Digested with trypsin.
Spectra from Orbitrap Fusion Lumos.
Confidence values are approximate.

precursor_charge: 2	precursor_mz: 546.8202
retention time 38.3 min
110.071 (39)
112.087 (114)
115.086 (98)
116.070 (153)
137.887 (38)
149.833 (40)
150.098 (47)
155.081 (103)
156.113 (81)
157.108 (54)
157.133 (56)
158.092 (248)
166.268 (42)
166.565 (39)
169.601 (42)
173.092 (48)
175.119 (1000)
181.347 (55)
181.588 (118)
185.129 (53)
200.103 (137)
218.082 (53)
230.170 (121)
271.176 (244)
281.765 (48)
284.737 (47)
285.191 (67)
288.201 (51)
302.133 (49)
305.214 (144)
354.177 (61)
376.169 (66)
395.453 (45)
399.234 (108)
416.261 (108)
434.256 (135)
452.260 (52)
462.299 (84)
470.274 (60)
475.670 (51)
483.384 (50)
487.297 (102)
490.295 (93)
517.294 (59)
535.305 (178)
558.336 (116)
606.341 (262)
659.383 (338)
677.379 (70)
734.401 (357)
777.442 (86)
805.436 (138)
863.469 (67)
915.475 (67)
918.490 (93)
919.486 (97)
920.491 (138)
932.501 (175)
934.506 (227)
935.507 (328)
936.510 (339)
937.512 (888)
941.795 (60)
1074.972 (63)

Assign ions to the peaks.
y1 +R = 175.119, y2 +L = 288.201, y4 +GA = 416.261, y5 +A = 487.297, y6 +A = 558.336, y7 +T = 659.383, b1 +(tmtpro)-E = 434.256, b2 +T = 535.305, b3 +A = 606.341, b4 +A = 677.379, b5 +G = 734.401, b6 +A = 805.436, y1-H2O = 157.108, y1-NH3 = 158.092, y2-NH3 = 271.176, y4-NH3 = 399.234, y5-NH3 = 470.274, b2-H2O = 517.294, a6 = 777.442, internal TA-H2O = 155.081, internal AL-CO = 157.133, internal TA = 173.092, internal AL = 185.129, internal AAG = 200.103, immonium R-NH3 = 112.087, cleaved tag = 305.214

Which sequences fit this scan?
(tmtpro)-ETAAGALR (confident, 99%)

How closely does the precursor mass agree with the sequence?
Against the calculated m/z of 546.8203, the error is -0.1 ppm.

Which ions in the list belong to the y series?
y1, y2, y4, y5, y6 and y7.

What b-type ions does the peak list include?
b1, b2, b3, b4, b5 and b6.